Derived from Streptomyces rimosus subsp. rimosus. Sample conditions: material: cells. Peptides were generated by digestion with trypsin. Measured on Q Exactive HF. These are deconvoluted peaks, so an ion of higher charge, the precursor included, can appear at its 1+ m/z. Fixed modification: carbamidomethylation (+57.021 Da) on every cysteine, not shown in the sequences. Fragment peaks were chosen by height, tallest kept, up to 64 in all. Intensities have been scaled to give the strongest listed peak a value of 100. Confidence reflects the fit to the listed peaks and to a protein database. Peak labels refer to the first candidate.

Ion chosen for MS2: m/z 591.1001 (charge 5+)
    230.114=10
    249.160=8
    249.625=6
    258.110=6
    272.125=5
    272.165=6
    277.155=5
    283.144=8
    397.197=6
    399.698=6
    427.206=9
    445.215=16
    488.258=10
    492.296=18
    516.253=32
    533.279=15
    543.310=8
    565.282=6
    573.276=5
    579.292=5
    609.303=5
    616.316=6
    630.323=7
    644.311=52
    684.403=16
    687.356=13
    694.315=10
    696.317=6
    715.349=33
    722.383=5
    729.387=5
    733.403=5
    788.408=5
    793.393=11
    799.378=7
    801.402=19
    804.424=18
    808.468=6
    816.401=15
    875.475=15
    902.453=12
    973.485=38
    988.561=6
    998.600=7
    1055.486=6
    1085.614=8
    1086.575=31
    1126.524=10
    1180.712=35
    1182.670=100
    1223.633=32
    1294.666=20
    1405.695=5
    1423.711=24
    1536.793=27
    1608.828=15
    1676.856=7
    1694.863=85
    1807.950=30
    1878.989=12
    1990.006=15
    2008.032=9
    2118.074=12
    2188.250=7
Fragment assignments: 492.296 y4 | 801.402 y7 +HGD | 902.453 y8 +T | 973.485 y9 +A | 1086.575 y10 +I | 1223.633 y11 +H | 1294.666 y12 +A | 1423.711 y13 +E | 1536.793 y14 +L | 804.424 y15++ +A | 1694.863 y16 +S | 1807.950 y17 +L | 1878.989 y18 +A | 2008.032 y19 +E | 445.215 b5 | 516.253 b6 +A | 644.311 b7 +Q | 715.349 b8 +A | 816.401 b9 +T | 1405.695 y13-H2O | 1676.856 y16-H2O | 1990.006 y19-H2O | 2118.074 y20-H2O | 427.206 b5-H2O | 249.625 b6-H2O++ | 799.378 b9-NH3 | 399.698 b9-H2O++ | 1055.486 b11-H2O | 1126.524 b12-H2O | 488.258 a6 | 616.316 a7 | 687.356 a8 | 788.408 a9 | 230.114 int TQ | 258.110 int QE
Candidate: RGSGSAQATQEALSALEAHIATHGDGFLR, very strong, 99%
Modifications: none; Molecular formula: C124H199N41O43; Calculated mass: 2950.4645 Da; Intensity explained: 65%; Bond coverage: 19 of 28; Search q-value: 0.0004; Species: Streptomyces rimosus; Observed mass: 2950.464 Da; Residues whose order the peaks leave open: R1-S5, H23-D25, G26-R29